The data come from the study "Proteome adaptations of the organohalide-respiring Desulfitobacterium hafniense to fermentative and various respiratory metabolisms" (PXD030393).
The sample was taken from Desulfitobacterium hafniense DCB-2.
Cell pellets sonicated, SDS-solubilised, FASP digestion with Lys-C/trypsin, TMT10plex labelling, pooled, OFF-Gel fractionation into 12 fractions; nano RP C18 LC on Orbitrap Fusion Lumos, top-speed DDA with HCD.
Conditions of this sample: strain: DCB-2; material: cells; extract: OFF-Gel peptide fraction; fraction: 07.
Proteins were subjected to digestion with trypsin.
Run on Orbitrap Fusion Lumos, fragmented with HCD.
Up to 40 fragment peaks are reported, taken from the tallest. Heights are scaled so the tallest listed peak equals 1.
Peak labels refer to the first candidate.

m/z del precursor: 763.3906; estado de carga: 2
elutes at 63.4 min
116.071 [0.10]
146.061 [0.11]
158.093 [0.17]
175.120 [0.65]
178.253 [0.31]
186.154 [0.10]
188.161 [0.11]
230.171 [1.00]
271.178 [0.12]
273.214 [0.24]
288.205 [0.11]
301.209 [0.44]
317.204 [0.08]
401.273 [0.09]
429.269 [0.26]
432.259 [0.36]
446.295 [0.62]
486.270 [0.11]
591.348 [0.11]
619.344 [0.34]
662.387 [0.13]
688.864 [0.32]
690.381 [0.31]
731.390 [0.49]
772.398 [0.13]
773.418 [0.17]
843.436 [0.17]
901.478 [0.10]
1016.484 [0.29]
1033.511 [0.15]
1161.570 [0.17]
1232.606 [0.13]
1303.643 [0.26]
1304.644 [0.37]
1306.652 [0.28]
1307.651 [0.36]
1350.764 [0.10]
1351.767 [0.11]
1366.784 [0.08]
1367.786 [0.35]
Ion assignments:
y1+: 175.120
y2+: 288.205
y4+: 432.259
b1+: 301.209
b2+: 429.269
b3+: 619.344
b4+: 690.381
y1-NH3+: 158.093
y2-NH3+: 271.178
y7-CH4SO+: 772.398
y8-CH4SO+: 843.436
y9-CH4SO+: 1033.511
y10-CH4SO+: 1161.570
b5-CH4SO+: 773.418
b6-CH4SO+: 901.478
a1+: 273.214
a2+: 401.273
a3+: 591.348
a4+: 662.387
parent-CH4SO++: 731.390
tag ion: 230.171
Proposed peptide: [TMT6plex]-AQW[Trp->Kynurenin]AM[Oxidation]QEGSLR [0.90]
Chemical formula: C61[13C]4H105N18[15N]O21S
Calculated mass: 1524.7558 Da
Mass error: +7.1 ppm
Explained intensity: 58%
Cleavages seen: 7 of 10
Taxon: Desulfitobacterium hafniense
Stretches of unproven order: M5-E7, G8-S9